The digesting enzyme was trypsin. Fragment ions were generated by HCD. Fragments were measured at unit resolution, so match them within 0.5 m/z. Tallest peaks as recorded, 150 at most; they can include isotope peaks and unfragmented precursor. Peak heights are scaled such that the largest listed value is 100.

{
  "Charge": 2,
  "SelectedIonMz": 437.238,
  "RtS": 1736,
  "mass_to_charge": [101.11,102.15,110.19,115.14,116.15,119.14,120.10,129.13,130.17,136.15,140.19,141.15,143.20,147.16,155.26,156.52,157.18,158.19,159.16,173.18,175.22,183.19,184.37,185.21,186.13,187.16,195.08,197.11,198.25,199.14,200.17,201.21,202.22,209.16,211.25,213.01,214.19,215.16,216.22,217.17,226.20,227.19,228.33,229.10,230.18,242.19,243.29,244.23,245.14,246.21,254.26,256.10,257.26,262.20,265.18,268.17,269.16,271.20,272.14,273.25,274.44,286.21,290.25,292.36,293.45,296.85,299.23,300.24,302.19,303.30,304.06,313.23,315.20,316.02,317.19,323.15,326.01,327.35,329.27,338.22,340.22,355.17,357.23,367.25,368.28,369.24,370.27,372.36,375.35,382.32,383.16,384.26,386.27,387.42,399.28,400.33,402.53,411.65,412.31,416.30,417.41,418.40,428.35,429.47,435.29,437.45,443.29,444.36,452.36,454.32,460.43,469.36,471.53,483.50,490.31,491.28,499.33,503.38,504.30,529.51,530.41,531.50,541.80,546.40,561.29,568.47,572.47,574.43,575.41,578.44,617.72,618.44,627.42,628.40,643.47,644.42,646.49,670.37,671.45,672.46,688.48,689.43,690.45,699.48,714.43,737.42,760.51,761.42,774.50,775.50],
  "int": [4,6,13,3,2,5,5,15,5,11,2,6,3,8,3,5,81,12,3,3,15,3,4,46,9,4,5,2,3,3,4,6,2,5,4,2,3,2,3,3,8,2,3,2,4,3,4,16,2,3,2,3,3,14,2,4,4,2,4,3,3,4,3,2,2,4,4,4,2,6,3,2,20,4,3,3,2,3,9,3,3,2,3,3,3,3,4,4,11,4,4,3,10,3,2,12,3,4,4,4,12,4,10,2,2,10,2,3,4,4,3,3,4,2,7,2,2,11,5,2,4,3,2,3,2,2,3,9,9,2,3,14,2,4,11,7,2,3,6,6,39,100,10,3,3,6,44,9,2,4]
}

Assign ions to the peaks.
129.13 y1-H2O, 147.16 y1, 157.18 a2, 185.21 b2, 246.21 y2, 428.35 precursor-H2O(2+), 503.38 y5, 574.43 y6, 628.40 b7, 671.45 y7-H2O, 689.43 y7, 690.45 y7 M+1, 760.51 y8, 761.42 y8 M+1

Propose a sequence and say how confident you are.
#1 LADAADAVK | 99%

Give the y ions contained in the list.
y1, y2, y5, y6, y7 and y8.